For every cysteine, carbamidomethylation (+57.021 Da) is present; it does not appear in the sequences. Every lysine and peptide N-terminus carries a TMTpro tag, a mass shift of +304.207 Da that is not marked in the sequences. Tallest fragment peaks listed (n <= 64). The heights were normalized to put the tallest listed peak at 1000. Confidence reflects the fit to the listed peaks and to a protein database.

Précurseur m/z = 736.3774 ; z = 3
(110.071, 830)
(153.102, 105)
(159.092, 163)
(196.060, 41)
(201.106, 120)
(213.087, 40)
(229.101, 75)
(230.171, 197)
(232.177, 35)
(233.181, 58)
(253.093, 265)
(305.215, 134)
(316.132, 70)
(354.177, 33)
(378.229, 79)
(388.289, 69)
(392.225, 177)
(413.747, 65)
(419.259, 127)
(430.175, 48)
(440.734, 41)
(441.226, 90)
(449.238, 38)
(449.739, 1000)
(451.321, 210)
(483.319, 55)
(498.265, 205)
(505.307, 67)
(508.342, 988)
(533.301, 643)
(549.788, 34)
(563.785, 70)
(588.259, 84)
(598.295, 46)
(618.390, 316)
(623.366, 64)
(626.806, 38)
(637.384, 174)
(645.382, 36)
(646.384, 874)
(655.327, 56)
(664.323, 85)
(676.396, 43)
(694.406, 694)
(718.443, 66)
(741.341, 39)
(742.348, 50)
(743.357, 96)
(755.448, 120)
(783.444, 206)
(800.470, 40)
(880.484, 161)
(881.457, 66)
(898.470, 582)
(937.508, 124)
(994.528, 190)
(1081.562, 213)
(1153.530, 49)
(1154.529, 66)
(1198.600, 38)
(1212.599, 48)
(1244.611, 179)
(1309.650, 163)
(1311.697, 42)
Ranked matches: {"NNLHDPMSGGWGEGK": "almost certain, 99%"}
Modified residues: only the fixed ones | Elemental formula: C83[13C]14H149N23[15N]4O29S | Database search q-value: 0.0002 | Source protein: Amyloid beta precursor protein binding family B member 1 (APBB1, O00213) | Position in protein: 406-420 | Neutral mass: 2206.110 Da
Fragment annotation:
(110.071, 830) (immonium H)
(153.102, 105) (?)
(159.092, 163) (immonium W)
(196.060, 41) (?)
(201.106, 120) (int PM-CO)
(213.087, 40) (int DP)
(229.101, 75) (int PM)
(230.171, 197) (?)
(232.177, 35) (?)
(233.181, 58) (?)
(253.093, 265) (int HD)
(305.215, 134) (whole tag)
(316.132, 70) (int PMS)
(354.177, 33) (?)
(378.229, 79) (?)
(388.289, 69) (?)
(392.225, 177) (b4(2+))
(413.747, 65) (?)
(419.259, 127) (b1)
(430.175, 48) (int GWGE)
(440.734, 41) (b5-H2O(2+))
(441.226, 90) (b5-NH3(2+))
(449.238, 38) (?)
(449.739, 1000) (b5(2+))
(451.321, 210) (y1)
(483.319, 55) (?)
(498.265, 205) (b6(2+))
(505.307, 67) (a2)
(508.342, 988) (y2)
(533.301, 643) (b2)
(549.788, 34) (?)
(563.785, 70) (b7(2+))
(588.259, 84) (?)
(598.295, 46) (b8-H2O(2+))
(618.390, 316) (a3)
(623.366, 64) (?)
(626.806, 38) (b9-H2O(2+))
(637.384, 174) (y3)
(645.382, 36) (?)
(646.384, 874) (b3)
(655.327, 56) (y10(2+))
(664.323, 85) (b10(2+))
(676.396, 43) (y4-H2O)
(694.406, 694) (y4)
(718.443, 66) (?)
(741.341, 39) (?)
(742.348, 50) (?)
(743.357, 96) (?)
(755.448, 120) (a4)
(783.444, 206) (b4)
(800.470, 40) (?)
(880.484, 161) (y5)
(881.457, 66) (?)
(898.470, 582) (b5)
(937.508, 124) (y6)
(994.528, 190) (y7)
(1081.562, 213) (y8)
(1153.530, 49) (?)
(1154.529, 66) (?)
(1198.600, 38) (?)
(1212.599, 48) (y9)
(1244.611, 179) (?)
(1309.650, 163) (y10)
(1311.697, 42) (?)

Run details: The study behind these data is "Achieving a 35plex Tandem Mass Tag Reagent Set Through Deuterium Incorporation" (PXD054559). The sample is from Homo sapiens. Sample conditions: material: cells. Peptides were generated by digestion with trypsin. Ion dissociation was performed by HCD.